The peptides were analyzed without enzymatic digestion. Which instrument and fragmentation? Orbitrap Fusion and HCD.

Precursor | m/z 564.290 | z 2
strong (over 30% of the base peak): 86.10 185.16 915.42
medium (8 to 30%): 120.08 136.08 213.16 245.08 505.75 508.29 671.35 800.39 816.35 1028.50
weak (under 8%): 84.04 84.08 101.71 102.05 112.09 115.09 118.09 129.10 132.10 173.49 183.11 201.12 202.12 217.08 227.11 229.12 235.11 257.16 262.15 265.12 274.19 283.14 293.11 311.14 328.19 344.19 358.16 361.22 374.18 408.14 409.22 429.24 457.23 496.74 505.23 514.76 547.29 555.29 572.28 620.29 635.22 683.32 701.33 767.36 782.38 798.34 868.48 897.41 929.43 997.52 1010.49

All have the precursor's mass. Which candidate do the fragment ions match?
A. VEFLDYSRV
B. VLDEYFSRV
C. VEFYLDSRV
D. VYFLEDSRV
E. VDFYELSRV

VLDEYFSRV, labeled B. b and y ions matched in the spectrum: 9 for A, 16 for B, 9 for C, 8 for D and 8 for E.

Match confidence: almost certain, 99%
Matched peaks:
915.42  y7
185.16  a2
86.10  Imm-L/I
800.39  y6
671.35  y5
213.16  b2
508.29  y4
1028.50  y8
136.08  Imm-Y
505.75  b8(2+)
245.08  DE internal
120.08  Imm-F
328.19  b3
361.22  y3
408.14  DEY internal
457.23  b4
229.12  LD internal
620.29  b5
283.14  YF-28 internal
217.08  DE-28 internal
555.29  parent-18(2+)
118.09  y1
1010.49  b8
257.16  y2-17
358.16  LDE internal
897.41  y7-18
274.19  y2
201.12  LD-28 internal
782.38  y6-18
293.11  EY internal
514.76  y8(2+)
767.36  b6
496.74  b8-18(2+)
84.04  Imm-E-18
265.12  EY-28 internal
311.14  YF internal
344.19  y3-17
112.09  Imm-R-17
102.05  Imm-E
429.24  a4
235.11  FS internal